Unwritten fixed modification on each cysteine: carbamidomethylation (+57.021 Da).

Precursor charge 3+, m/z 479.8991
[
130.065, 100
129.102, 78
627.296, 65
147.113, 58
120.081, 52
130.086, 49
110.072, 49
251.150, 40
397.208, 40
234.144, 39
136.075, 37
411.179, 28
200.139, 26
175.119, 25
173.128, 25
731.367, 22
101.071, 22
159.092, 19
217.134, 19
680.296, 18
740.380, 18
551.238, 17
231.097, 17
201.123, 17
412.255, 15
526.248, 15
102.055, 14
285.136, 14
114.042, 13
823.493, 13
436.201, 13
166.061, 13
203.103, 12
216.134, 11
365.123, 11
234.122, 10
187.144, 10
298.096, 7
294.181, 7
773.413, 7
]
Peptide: IHCWTLTEYSK (0.99)
Modified residues: only the fixed ones
Chemical formula: C65H96N16O19S
Precursor mass error: -0.3 ppm
Cleavages seen: 8 of 10
Neutral mass: 1436.675 Da
Order not fixed by the main ion series: I1-H2, W4-T5
Interpreted peaks:
102.06 → immonium E
110.07 → immonium H
129.10 → y1-18
130.09 → y1-17
136.08 → immonium Y
147.11 → y1
159.09 → immonium W
203.10 → int(TE-28)
216.13 → y2-18
231.10 → int(TE)
234.14 → y2
251.15 → b2
298.10 → int(HC)
397.21 → y3
411.18 → b3
526.25 → y4
627.30 → y5
680.30 → b5-18
740.38 → y6

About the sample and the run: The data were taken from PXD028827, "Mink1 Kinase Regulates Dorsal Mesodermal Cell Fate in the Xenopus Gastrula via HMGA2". Taxonomy: Xenopus tropicalis. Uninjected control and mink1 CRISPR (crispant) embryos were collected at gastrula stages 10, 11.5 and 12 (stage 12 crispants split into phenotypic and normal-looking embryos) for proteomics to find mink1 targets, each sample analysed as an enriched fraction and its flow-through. Conditions of this sample: material: whole embryo lysate, soluble fraction; genotype: wild type; treatment: uninjected control; time: stage 10. Spectra were acquired on LTQ Orbitrap Elite.